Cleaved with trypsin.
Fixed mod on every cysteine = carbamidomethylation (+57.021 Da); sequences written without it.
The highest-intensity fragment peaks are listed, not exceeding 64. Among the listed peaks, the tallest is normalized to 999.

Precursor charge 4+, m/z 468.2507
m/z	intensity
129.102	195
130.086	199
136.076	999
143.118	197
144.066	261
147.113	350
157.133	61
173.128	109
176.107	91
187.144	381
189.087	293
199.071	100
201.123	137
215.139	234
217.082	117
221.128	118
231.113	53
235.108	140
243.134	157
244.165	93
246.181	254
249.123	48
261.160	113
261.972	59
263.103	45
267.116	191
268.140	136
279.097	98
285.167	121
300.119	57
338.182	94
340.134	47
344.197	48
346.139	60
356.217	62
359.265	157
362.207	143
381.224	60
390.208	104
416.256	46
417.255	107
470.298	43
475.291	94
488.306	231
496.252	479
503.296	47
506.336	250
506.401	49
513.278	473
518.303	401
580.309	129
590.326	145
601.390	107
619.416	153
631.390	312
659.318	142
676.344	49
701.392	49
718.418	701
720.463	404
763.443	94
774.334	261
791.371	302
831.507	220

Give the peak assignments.
147.113 (y1+) | 417.255 (y3+) | 518.303 (y4+) | 631.390 (y5+) | 718.418 (y6+) | 831.507 (y7+) | 416.256 (y7++) | 285.167 (b2+) | 513.278 (b4+) | 676.344 (b5+) | 791.371 (b6+) | 129.102 (y1-H2O+) | 130.086 (y1-NH3+) | 701.392 (y6-NH3+) | 268.140 (b2-NH3+) | 381.224 (b3-NH3+) | 496.252 (b4-NH3+) | 659.318 (b5-NH3+) | 774.334 (b6-NH3+) | 173.128 (LS-CO internal) | 187.144 (TL-CO internal) | 201.123 (LS internal) | 215.139 (TL internal) | 221.128 (FT-CO internal) | 231.113 (FT-H2O internal) | 235.108 (DF-CO internal) | 249.123 (FT internal) | 263.103 (DF internal) | 279.097 (DY internal) | 344.197 (FTL-H2O internal) | 362.207 (FTL internal) | 136.076 (immonium Y)

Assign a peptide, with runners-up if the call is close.
QRLDYDFTLSLTNRK
Confidence in the match: 0.99